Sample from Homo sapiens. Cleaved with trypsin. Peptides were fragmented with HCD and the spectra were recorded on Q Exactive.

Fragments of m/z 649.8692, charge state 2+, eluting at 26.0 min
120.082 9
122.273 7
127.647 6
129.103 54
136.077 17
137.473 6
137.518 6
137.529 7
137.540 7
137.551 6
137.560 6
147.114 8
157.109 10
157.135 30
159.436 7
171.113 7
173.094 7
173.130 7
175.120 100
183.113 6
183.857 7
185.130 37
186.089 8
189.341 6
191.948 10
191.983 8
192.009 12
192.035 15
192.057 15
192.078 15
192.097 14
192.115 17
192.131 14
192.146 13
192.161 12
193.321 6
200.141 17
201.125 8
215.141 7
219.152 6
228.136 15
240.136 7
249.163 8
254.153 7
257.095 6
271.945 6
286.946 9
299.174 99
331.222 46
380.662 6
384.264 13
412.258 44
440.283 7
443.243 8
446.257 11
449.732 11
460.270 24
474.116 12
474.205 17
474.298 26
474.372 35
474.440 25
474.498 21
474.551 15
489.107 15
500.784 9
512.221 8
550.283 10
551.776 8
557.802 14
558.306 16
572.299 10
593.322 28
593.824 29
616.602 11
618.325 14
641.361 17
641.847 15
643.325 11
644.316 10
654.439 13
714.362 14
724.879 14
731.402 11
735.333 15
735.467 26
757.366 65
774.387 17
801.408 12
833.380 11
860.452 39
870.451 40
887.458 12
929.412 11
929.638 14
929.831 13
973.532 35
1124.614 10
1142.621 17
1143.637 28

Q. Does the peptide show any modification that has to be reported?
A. No modification to report.

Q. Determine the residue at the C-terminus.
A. Arginine, written R.

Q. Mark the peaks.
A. 157.109 [y1-H2O], 157.135 [a2], 175.120 [y1], 185.130 [b2], 299.174 [b3], 331.222 [y2], 384.264 [a4], 412.258 [b4], 443.243 [y3-NH3], 460.270 [y3], 500.784 [y8^2], 557.802 [y9^2], 558.306 [y9^2 isotope], 593.322 [y10^2], 593.824 [y10^2 isotope], 643.325 [y5-NH3], 757.366 [y6-NH3], 774.387 [y6], 870.451 [y7-NH3], 1124.614 [b10]

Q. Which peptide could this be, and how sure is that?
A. LANLINAEERR
Estimated confidence: 0.99

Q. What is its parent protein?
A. DNA mismatch repair protein Msh6 (MSH6, P52701), residues 1015 to 1025.